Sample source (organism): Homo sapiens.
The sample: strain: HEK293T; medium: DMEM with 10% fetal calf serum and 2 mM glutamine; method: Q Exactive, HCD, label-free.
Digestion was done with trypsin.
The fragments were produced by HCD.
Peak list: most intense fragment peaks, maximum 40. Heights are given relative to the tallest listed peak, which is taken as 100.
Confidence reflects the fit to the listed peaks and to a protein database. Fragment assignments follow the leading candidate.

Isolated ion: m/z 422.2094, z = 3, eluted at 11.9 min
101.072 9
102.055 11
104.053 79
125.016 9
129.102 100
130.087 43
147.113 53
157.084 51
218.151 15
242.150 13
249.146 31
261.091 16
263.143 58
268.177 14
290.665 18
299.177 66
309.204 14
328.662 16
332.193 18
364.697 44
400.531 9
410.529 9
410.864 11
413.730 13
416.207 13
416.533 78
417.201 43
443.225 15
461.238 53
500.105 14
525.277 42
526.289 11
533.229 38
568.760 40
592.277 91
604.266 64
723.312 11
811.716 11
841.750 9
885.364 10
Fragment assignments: y1+ = 147.113 | y2+ = 218.151 | y3+ = 332.193 | y4+ = 461.238 | y5+ = 592.277 | y6+ = 723.312 | y9++ = 568.760 | y1-H2O+ = 129.102 | y1-NH3+ = 130.087 | y4-H2O+ = 443.225 | b2-NH3+ = 268.177 | b4-NH3+ = 525.277 | b4-NH3++ = 263.143 | b5-NH3++ = 328.662 | precursor-H2O+++ = 416.207 | precursor-NH3+++ = 416.533 | internal EM = 261.091 | immonium Q = 101.072 | immonium E = 102.055 | immonium M = 104.053
Peptide: KRQEMMENAK
Conf.: confident
Theoretical neutral mass: 1263.6064 Da
Error: -0.0 ppm
Bonds covered: 7 of 9
Observed mass: 1263.606 Da
Residues the ladder does not order: R2-E4